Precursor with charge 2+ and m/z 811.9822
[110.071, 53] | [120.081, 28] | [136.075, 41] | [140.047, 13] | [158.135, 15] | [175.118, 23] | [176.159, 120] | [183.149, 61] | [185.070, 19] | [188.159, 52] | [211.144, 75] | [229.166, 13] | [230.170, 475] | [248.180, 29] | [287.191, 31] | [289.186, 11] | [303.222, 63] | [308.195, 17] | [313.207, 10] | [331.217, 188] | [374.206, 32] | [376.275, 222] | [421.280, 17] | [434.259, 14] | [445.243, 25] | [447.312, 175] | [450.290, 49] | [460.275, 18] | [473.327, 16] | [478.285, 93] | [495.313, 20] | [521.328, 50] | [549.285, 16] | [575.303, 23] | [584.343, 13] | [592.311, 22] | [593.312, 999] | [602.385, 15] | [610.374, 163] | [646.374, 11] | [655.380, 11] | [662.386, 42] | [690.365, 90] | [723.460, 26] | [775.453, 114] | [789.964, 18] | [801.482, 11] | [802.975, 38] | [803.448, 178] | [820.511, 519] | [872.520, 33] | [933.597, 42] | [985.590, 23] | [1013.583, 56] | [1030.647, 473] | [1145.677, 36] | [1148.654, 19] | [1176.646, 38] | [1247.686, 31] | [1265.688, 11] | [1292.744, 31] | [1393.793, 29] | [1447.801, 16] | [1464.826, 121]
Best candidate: (tmt)-TFDPLPLYAK(tmt)
Est. probability: 99%
Runners-up: none
PTMs: a TMT 6/10/11-plex tag on the N-terminus and a TMT 6/10/11-plex tag on K10 | Elemental formula: C73[13C]8H125N13[15N]2O19 | Calculated mass: 1621.9485 Da | Precursor mass error: +0.8 ppm | Backbone bonds with an ion: 9 of 9 | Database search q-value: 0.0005 | Protein match: Uncharacterized protein (NEMVEDRAFT_v1g142064, A7T1P5) | Residues: 347-356 | Residues the ladder does not order: none
Peak assignments: F immonium = 120.081 | Y immonium = 136.075 | int. PL-28 = 183.149 | int. PL = 211.144 | whole tag = 230.170 | a1 = 303.222 | int. PLP = 308.195 | b1 = 331.217 | int. PLY = 374.206 | y1 = 376.275 | int. PLPL = 421.280 | int. PLYA = 445.243 | y2 = 447.312 | a2 = 450.290 | b2-18 = 460.275 | b2 = 478.285 | b3-18 = 575.303 | int. PLPLY = 584.343 | b3 = 593.312 | y3 = 610.374 | int. PLPLYA = 655.380 | b4 = 690.365 | y4 = 723.460 | a5 = 775.453 | precursor-18^2 = 802.975 | b5 = 803.448 | y5 = 820.511 | y6 = 933.597 | a7 = 985.590 | b7 = 1013.583 | y7 = 1030.647 | y8 = 1145.677 | a8 = 1148.654 | b8 = 1176.646 | b9 = 1247.686 | y9 = 1292.744

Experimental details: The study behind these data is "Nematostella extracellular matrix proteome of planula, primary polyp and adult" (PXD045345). Source organism: Nematostella vectensis. Experimental condition: material: decellularized mesoglea (extracellular matrix). Proteins were proteolysed with trypsin. Acquisition was done on Q Exactive.